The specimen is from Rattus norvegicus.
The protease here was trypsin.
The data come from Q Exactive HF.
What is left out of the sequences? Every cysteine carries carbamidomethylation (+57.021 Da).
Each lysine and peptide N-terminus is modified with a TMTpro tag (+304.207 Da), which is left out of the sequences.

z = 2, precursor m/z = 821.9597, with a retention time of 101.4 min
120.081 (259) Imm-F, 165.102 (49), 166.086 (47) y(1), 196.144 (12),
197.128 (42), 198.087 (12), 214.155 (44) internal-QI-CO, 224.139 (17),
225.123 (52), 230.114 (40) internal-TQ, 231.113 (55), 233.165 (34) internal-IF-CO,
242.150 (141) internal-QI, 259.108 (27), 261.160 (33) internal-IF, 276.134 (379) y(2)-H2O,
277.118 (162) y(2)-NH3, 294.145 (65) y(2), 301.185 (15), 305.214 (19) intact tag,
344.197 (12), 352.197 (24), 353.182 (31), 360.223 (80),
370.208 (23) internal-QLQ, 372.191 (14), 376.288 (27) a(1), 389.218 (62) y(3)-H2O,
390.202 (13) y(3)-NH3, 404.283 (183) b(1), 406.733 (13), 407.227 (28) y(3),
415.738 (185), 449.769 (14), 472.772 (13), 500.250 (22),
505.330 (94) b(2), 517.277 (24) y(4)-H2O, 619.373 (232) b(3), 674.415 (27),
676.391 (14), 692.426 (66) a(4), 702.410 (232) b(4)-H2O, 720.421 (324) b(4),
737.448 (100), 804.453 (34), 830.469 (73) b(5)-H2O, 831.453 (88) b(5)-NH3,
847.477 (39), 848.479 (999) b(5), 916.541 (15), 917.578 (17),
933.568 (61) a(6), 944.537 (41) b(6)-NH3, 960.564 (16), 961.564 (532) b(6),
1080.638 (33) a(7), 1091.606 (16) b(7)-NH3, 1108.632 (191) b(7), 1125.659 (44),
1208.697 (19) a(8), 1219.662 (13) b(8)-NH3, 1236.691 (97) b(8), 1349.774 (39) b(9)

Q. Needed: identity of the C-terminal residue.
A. Phenylalanine, F.

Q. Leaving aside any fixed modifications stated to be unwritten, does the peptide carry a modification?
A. No modification to report.

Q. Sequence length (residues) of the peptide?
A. Residues: 11.

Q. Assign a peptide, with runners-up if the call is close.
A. VTNTQIFQLQF 99%

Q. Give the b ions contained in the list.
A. b1, b2, b3, b4, b5, b6, b7, b8 and b9.